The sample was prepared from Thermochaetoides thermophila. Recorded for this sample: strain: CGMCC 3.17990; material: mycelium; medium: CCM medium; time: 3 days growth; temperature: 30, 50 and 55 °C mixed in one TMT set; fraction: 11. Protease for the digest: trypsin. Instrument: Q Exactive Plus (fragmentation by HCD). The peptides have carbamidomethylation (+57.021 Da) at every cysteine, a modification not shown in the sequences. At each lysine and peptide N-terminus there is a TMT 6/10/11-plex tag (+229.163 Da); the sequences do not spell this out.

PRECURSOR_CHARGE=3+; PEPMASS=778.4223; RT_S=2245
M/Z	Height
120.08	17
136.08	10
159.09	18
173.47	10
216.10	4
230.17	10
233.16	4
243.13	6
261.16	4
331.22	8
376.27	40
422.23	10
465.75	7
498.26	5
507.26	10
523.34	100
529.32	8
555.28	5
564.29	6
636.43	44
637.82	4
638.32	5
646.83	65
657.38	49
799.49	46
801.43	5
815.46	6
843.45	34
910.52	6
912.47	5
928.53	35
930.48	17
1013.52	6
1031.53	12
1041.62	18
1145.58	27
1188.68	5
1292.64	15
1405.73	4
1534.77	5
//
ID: TPTQWSTNFLEYLFK
Conf.: firm, 99%
Close rivals: nothing close
Modified residues: only the fixed ones | Elemental formula: C106[13C]8H167N21[15N]2O29 | Error: -2.5 ppm | Matched intensity: 81% | Species: Chaetomium thermophilum | Precursor neutral mass: 2332.245 Da | Residues the ladder does not order: P2-T3
Peak labels: immonium F 120.08, immonium Y 136.08, immonium W 159.09, TN internal 216.10, tag ion 230.17, FL-CO internal 233.16, LE internal 243.13, FL internal 261.16, b1+ 331.22, y1+ 376.27, y2+ 523.34, b3+ 529.32, y3+ 636.43, b4+ 657.38, y4+ 799.49, a5+ 815.46, b5+ 843.45, y5-H2O+ 910.52, b6-H2O+ 912.47, y5+ 928.53, b6+ 930.48, b7-H2O+ 1013.52, b7+ 1031.53, y6+ 1041.62, b8+ 1145.58, y7+ 1188.68, b9+ 1292.64, b10+ 1405.73, b11+ 1534.77